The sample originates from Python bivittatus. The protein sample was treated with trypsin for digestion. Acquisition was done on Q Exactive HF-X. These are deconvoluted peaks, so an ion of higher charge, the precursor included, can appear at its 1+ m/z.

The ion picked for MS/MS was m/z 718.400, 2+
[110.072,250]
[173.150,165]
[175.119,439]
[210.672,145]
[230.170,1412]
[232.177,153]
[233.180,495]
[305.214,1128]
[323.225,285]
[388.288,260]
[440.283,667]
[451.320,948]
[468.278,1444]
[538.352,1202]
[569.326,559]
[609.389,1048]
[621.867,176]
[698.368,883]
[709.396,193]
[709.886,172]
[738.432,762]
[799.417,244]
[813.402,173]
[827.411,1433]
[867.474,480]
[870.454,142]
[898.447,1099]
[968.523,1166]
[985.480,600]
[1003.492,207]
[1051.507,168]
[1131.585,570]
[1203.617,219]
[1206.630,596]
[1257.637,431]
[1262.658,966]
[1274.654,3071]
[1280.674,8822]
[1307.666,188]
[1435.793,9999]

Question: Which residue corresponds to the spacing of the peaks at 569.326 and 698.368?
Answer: Between the peaks lies a gap of 129.042, matching glutamate (E), for which the residue mass is 129.043.

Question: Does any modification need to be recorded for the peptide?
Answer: Modified: yes (a TMTpro tag on the N-terminus and a TMTpro tag on K7).

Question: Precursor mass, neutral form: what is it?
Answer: The neutral mass is 1434.785 Da, from (m/z − 1.00728) × 2.

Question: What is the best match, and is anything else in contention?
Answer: [TMTpro]-YTEEASK[TMTpro] (99%)

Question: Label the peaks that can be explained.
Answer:
mz,ion
1435.793,parent
468.278,b1
827.411,b4
538.352,y2
968.523,y6
305.214,tag ion
898.447,b5
609.389,y3
451.320,y1
698.368,b3
738.432,y4
440.283,a1
985.480,b6
569.326,b2
867.474,y5
799.417,a4
709.396,parent-H2O++
709.886,parent-NH3++
870.454,a5

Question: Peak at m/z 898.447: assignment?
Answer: m/z 898.447 represents b5, namely the first 5 residues (YTEEA), charge 1+.